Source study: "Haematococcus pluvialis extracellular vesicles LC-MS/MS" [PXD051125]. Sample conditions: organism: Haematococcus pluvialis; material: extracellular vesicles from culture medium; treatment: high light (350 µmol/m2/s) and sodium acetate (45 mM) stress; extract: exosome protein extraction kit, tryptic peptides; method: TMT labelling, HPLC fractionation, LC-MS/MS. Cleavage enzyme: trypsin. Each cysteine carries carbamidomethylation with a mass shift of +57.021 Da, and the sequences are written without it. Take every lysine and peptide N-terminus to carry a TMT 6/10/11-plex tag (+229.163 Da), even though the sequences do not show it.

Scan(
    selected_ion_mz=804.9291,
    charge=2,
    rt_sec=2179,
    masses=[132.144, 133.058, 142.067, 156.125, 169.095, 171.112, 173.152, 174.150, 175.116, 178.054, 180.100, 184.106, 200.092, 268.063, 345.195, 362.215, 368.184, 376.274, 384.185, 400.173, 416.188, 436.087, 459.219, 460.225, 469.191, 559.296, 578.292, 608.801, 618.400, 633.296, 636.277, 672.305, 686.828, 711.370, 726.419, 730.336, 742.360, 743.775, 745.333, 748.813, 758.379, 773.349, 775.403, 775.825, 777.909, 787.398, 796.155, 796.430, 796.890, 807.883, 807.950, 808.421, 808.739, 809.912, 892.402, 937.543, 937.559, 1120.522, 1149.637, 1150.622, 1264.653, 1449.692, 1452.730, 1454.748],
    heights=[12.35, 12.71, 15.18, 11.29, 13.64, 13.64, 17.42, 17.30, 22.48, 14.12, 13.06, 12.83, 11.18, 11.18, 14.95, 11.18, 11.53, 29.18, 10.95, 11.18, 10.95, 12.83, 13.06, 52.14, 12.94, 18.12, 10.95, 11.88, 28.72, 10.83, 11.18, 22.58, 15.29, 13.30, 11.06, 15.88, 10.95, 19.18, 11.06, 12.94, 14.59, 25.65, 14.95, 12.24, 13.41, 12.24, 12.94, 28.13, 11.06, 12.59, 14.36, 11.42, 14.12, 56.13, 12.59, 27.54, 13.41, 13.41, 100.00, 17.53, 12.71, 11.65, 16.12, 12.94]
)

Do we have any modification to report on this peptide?
No modification to report.

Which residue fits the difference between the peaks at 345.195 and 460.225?
Subtraction gives 115.030, which matches the residue mass of aspartate (D) (115.027).

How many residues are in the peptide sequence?
10 residues.

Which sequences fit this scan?
DDPDTFAELK (99%)

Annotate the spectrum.
b1 345.195
y1 376.274
b2 460.225
y3 618.400
b4 672.305
b5 773.349
prec-NH3^2+ 796.430
y6 937.559
y8 1149.637
y9 1264.653

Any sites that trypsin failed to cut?
It has none.

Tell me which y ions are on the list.
y1, y3, y6, y8 and y9.